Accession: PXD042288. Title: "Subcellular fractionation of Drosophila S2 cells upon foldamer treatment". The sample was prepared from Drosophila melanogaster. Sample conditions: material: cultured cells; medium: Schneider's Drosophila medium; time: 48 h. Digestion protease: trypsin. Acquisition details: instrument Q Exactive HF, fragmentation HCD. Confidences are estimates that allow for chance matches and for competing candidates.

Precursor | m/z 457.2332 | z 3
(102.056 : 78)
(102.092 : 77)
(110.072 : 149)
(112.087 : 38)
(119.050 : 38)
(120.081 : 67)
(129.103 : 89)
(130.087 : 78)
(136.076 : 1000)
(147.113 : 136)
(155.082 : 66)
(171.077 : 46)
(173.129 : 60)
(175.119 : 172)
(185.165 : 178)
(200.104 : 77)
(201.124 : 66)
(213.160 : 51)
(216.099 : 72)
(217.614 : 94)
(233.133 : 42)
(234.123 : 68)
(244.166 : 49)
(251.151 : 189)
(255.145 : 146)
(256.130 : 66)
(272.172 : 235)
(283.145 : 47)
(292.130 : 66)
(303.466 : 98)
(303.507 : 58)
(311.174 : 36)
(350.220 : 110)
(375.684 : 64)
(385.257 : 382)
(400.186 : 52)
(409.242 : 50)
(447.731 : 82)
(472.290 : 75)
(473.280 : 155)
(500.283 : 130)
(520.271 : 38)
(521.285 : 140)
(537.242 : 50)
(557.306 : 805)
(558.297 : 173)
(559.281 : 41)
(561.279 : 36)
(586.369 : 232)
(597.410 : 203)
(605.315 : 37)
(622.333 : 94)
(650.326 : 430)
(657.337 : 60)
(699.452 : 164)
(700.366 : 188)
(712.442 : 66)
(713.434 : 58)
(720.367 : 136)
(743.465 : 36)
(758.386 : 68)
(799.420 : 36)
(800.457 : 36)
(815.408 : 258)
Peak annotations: 102.056 is imm E, 110.072 is imm H, 112.087 is imm R-NH3, 136.076 is imm Y, 175.119 is y1, 251.151 is b2, 255.145 is y2-NH3, 272.172 is y2, 350.220 is b3, 385.257 is y3, 400.186 is int(VGNE), 500.283 is y4, 521.285 is b5, 557.306 is y5, 622.333 is a6, 650.326 is b6, 720.367 is y6
Possible sequences:
  IHVGNEYGDIPR | 99%
Modifications: none
Chemical formula: C60H92N18O19
Calculated mass: 1368.6786 Da
Precursor mass error: -0.6 ppm
Intensity explained: 52%
Bond coverage: 9 of 11
Residues the ladder does not order: I1-H2, G4-N5